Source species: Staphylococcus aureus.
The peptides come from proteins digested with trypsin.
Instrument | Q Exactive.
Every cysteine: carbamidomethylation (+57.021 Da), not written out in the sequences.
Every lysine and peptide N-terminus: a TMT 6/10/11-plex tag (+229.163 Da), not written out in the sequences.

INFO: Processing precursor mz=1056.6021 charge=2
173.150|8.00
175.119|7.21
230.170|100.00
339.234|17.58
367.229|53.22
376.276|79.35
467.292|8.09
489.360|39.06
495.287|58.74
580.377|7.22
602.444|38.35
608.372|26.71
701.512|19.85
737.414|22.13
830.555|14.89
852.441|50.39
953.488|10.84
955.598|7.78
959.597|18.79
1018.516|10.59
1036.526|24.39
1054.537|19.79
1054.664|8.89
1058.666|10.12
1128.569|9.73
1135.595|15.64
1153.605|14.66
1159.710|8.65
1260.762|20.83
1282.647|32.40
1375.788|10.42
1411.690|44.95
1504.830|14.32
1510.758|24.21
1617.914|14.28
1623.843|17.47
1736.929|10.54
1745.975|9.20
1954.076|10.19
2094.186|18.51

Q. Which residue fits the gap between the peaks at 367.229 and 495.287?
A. gap=128.058; residue=glutamine (Q); residue mass=128.059

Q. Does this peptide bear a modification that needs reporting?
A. No, none.

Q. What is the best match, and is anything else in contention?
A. HQIEDTTVEEVLIK (confidence 99%)

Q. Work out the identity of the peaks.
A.
376.276: y1 +K
489.360: y2 +I
602.444: y3 +L
701.512: y4 +V
830.555: y5 +E
959.597: y6 +E
1058.666: y7 +V
1159.710: y8 +T
1260.762: y9 +T
1375.788: y10 +D
1504.830: y11 +E
1617.914: y12 +I
1745.975: y13 +Q
367.229: b1 +H
495.287: b2 +Q
608.372: b3 +I
737.414: b4 +E
852.441: b5 +D
953.488: b6 +T
1054.537: b7 +T
1153.605: b8 +V
1282.647: b9 +E
1411.690: b10 +E
1510.758: b11 +V
1623.843: b12 +L
1736.929: b13 +I
1036.526: b7-H2O
1135.595: b8-H2O
339.234: a1
467.292: a2
580.377: a3
230.170: cleaved tag

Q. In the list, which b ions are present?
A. b1, b2, b3, b4, b5, b6, b7, b8, b9, b10, b11, b12 and b13.

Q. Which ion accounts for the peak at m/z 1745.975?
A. Assignment for m/z 1745.975: y13, i.e. the last 13 residues (QIEDTTVEEVLIK), charge 1+.